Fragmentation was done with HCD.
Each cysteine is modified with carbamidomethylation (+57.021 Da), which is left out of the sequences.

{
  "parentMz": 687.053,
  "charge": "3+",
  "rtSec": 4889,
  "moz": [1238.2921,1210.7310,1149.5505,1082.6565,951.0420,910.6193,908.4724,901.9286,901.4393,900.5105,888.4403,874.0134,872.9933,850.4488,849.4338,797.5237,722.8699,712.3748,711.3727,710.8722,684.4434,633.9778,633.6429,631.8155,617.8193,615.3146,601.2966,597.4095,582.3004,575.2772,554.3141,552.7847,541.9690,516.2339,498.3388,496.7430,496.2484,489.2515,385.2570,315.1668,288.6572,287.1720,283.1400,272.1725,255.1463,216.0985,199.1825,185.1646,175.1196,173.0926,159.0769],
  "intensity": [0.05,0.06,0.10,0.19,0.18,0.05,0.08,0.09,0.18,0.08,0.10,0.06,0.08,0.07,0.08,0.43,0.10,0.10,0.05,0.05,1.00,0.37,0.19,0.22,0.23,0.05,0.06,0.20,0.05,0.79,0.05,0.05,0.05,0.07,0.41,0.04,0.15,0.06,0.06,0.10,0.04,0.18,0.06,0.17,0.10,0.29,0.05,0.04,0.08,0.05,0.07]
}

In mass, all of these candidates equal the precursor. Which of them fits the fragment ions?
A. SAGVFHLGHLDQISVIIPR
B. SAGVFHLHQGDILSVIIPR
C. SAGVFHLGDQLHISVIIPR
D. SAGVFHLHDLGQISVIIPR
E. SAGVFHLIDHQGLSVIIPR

SAGVFHLHQGDILSVIIPR, option B. The b and y ions that match come to 14 for A, 21 for B, 14 for C, 16 for D and 14 for E.

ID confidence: 99%
Fragment assignments: 175.1196 y1, 272.1725 y2, 385.2570 y3, 498.3388 y4, 597.4095 y5, 684.4434 y6, 797.5237 y7, 910.6193 y8, 1082.6565 y10, 1210.7310 y11, 872.9933 y15++, 951.0420 y17++, 159.0769 b2, 216.0985 b3, 315.1668 b4, 712.3748 b7, 849.4338 b8, 489.2515 b9++, 1149.5505 b11, 575.2772 b11++, 631.8155 b12++, 255.1463 y2-NH3, 722.8699 b14-H2O++, 287.1720 a4